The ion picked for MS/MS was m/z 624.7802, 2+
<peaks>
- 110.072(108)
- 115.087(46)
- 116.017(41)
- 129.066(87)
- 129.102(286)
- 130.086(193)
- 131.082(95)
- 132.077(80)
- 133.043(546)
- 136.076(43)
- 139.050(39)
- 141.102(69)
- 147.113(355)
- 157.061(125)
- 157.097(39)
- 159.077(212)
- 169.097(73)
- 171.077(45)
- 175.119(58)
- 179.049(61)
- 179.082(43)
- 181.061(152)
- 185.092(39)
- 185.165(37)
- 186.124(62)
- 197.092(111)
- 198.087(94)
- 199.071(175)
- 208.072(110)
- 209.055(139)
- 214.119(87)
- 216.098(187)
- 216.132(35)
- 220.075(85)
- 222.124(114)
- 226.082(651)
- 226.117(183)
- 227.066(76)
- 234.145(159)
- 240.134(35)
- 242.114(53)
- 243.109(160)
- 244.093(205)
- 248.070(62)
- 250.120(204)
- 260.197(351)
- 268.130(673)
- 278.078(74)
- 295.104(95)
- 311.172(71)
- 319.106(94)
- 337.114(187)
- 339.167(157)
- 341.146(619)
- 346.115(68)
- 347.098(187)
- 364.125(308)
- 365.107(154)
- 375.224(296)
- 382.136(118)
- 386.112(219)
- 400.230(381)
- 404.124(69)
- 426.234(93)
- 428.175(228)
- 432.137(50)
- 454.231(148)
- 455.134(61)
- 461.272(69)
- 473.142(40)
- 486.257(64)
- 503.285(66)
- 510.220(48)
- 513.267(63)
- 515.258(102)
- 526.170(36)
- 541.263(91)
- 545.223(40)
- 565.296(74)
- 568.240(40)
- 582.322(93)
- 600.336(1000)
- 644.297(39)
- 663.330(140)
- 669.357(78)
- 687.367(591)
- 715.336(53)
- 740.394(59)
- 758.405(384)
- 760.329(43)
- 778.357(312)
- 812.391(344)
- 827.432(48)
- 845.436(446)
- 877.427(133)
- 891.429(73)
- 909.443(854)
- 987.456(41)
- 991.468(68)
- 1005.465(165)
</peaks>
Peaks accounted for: {"y1 +K": 147.113, "y2 +L": 260.197, "y3 +D": 375.224, "y4 +Q": 503.285, "y5 +P": 600.336, "y6 +S": 687.367, "y7 +A": 758.405, "y8 +S": 845.436, "y9 +C(cam)": 1005.465, "b2 +EN": 244.093, "b3 +C(cam)": 404.124, "y1-H2O": 129.102, "y1-NH3": 130.086, "y4-NH3": 486.257, "y5-H2O": 582.322, "y6-H2O": 669.357, "y7-H2O": 740.394, "y8-H2O": 827.432, "y9-H2O": 987.456, "b2-H2O": 226.082, "b2-NH3": 227.066, "b3-H2O": 386.112, "b4-H2O": 473.142, "a2": 216.098, "internal C(cam)SA": 319.106, "internal PQD": 341.146, "internal SPQD": 428.175, "internal PQDL": 454.231, "imm. C(cam)": 133.043}
Call: ENC(cam)SASPQDLK, very strong
Elemental formula: C49H81N15O21S; Matched intensity: 47%

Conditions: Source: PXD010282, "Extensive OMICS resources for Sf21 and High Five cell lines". The study's record names Spodoptera frugiperda and Trichoplusia ni. Recorded for this sample: strain: Sf21; material: cells; extract: tryptic peptides, high pH reversed-phase prefractionated; method: MaxQuant Andromeda peak list, HCD FTMS. The digestion used trypsin. The peak lists were processed by MaxQuant, which moves fragments of known charge to their 1+ m/z.